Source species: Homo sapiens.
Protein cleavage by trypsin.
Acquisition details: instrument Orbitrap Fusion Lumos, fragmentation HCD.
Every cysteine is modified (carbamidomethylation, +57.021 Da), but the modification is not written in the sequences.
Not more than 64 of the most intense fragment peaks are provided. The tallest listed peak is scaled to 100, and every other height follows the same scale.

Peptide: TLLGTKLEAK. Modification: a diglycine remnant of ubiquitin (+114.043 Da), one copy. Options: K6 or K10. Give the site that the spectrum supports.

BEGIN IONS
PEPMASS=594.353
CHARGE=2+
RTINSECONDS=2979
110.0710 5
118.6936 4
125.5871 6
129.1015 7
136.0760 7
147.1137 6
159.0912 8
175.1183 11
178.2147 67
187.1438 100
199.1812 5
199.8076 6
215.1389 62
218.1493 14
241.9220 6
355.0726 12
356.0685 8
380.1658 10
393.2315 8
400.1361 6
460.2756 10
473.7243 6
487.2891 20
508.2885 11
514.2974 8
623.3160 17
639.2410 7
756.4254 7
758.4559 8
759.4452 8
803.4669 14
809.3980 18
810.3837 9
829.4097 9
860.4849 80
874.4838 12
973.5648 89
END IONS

Ion evidence (y1+ at 147.1137, y2+ at 218.1493 and y4+ at 460.2756) fits K6, not K10. K6 carries the modification: TLLGTK[+114.0429]LEAK.

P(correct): 0.99
Peak identities: 129.1015: y1-H2O+ | 147.1137: y1+ | 187.1438: a2+ | 215.1389: b2+ | 218.1493: y2+ | 393.2315: y6-H2O++ | 460.2756: y4+ | 487.2891: y8++ | 514.2974: internal-LGTK[+114.0429] | 803.4669: y6+ | 860.4849: y7+ | 973.5648: y8+